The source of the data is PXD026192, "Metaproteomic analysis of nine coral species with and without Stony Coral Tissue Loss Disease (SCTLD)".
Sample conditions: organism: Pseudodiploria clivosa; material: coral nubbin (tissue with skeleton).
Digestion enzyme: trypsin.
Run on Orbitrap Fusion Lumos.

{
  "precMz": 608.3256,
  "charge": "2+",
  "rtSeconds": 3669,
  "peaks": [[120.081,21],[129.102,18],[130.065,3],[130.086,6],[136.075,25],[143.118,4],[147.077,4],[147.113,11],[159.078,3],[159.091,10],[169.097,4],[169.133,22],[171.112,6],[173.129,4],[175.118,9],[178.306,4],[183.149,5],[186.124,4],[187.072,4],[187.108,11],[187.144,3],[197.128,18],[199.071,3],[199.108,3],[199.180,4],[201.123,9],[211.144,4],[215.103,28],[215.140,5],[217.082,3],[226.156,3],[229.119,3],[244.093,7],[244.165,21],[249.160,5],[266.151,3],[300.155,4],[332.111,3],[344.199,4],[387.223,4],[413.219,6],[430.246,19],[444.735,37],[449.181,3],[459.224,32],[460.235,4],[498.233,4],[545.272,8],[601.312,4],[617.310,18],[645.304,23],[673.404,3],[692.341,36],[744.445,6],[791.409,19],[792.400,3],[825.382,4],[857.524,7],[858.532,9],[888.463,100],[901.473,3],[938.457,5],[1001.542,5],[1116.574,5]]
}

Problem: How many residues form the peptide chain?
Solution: The peptide is 10 residues long.

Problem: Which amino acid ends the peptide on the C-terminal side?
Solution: K (lysine).

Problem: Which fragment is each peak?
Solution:
- y1 +K, 147.11
- y2 +P, 244.17
- y3 +W, 430.25
- y4 +D, 545.27
- y5 +F, 692.34
- y6 +V, 791.41
- y7 +P, 888.46
- y7²⁺, 444.74
- y8 +I, 1001.54
- y9 +D, 1116.57
- b2 +VD, 215.10
- y1-H2O, 129.10
- y1-NH3, 130.09
- y2-H2O, 226.16
- y3-NH3, 413.22
- a2, 187.11
- int. PV-CO, 169.13
- int. IP-CO, 183.15
- int. PV, 197.13
- int. DI-CO, 201.12
- int. IP, 211.14
- int. DI, 229.12
- int. PVF, 344.20
- int. FDW, 449.18
- int. PVFD, 459.22
- int. PVFDW, 645.30
- Imm-F, 120.08
- Imm-W, 159.09

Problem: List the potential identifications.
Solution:
- VDIPVFDWPK (0.99)

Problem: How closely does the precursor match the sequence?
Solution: The m/z calculates to 608.3241, so the error is +2.5 ppm.

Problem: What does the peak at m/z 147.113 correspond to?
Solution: The signal at m/z 147.113 corresponds to y1, namely the last residue (K), charge 1+.